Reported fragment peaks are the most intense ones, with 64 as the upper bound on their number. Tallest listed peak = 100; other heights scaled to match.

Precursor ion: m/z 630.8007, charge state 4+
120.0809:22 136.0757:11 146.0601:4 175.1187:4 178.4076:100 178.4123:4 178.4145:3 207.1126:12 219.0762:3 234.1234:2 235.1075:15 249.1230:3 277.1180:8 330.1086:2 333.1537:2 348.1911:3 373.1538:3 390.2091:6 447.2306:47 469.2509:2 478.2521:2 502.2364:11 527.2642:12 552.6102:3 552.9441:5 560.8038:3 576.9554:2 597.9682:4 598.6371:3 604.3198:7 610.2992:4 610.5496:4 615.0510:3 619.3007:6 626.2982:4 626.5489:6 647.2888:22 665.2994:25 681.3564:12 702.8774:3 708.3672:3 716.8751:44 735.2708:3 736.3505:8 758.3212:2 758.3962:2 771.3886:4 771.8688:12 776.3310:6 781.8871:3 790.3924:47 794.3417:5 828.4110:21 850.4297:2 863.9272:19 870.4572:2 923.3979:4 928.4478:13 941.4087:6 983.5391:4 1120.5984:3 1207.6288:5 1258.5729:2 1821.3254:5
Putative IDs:
#1 NFRPAGGAVLHSPGAM(ox)FEW(diox)GSQR (fairly confident, 90%)
Mods: oxidation on M16 and dioxidation on W19 | Elemental formula: C110H162N34O33S | Error: -1.1 ppm | Share of listed intensity explained: 58% | Source protein: Protein rogdi homolog (ROGDI, Q9GZN7) | Residues: 216-238 | Organism: Homo sapiens | Stretches of unproven order: N1-A8, P13-G14, S21-Q22
Assigned peaks: immonium F (120.0809) | y1 (175.1187) | a2 (234.1234) | int(FE-CO) (249.1230) | int(FE) (277.1180) | y5²⁺ (333.1537) | int(PGAM(ox)) (373.1538) | y3 (390.2091) | y4 (447.2306) | b15³⁺ (478.2521) | b16³⁺ (527.2642) | b11²⁺ (560.8038) | b12²⁺ (604.3198) | b18³⁺ (619.3007) | precursor-H2O⁴⁺ (626.2982) | precursor-NH3⁴⁺ (626.5489) | y5-H2O (647.2888) | y5 (665.2994) | b14²⁺ (681.3564) | b15-NH3²⁺ (708.3672) | b15²⁺ (716.8751) | b8 (771.3886) | y6-H2O (776.3310) | b16²⁺ (790.3924) | y6 (794.3417) | b17²⁺ (863.9272) | b9 (870.4572) | y7-H2O (923.3979) | b18²⁺ (928.4478) | y7 (941.4087) | b10 (983.5391) | b11 (1120.5984) | b12 (1207.6288)

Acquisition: Sample source (organism): Homo sapiens. Sample details: strain: U2OS; material: cells; genotype: DMXL1-mNeonGreen tagged; extract: anti-mNeonGreen immunoprecipitate, DSSO cross-linked peptides. Proteins were digested with trypsin. Which instrument and fragmentation? Orbitrap Fusion Lumos and HCD.